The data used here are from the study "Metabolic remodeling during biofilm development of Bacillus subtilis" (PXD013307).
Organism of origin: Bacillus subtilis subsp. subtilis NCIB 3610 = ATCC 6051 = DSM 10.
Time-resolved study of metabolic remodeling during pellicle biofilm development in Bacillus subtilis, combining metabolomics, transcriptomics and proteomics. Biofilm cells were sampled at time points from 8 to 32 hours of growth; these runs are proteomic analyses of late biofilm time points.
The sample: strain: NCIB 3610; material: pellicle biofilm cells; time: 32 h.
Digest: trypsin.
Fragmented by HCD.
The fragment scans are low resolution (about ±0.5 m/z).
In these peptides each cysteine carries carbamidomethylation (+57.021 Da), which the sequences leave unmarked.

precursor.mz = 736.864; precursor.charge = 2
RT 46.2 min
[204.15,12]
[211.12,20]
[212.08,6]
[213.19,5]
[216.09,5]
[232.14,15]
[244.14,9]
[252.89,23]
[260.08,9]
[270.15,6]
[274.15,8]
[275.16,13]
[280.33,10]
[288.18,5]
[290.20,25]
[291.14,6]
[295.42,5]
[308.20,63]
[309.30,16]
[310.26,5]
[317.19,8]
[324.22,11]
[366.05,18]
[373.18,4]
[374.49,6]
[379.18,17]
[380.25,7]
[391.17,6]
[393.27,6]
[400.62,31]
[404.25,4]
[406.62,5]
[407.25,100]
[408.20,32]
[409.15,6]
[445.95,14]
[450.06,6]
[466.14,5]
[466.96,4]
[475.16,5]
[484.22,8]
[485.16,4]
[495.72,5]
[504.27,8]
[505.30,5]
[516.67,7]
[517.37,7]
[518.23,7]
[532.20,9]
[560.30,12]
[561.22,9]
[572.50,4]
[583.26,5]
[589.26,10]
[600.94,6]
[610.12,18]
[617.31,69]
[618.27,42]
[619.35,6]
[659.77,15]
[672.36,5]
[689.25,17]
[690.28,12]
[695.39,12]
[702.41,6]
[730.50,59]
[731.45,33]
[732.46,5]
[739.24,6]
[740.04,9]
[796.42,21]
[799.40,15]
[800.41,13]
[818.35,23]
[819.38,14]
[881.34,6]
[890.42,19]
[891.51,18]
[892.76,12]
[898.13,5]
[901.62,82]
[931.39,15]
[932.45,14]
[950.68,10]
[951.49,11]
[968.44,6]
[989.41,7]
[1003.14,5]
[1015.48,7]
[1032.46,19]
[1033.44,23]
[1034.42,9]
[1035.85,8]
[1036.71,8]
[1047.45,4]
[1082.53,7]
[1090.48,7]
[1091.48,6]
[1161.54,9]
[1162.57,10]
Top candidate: NEFNSSVYPFIR [0.90]
Modifications: none; Chemical formula: C68H97N17O20; Calculated monoisotopic mass: 1471.7096 Da; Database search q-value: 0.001; Taxon: Bacillus subtilis
Labelled peaks:
695.39: y5
951.49: y8-17
532.20: y4
244.14: b2
1082.53: y9
270.15: y2-18
391.17: b3
968.44: y8
881.34: y7
288.18: y2
216.09: a2
373.18: b3-18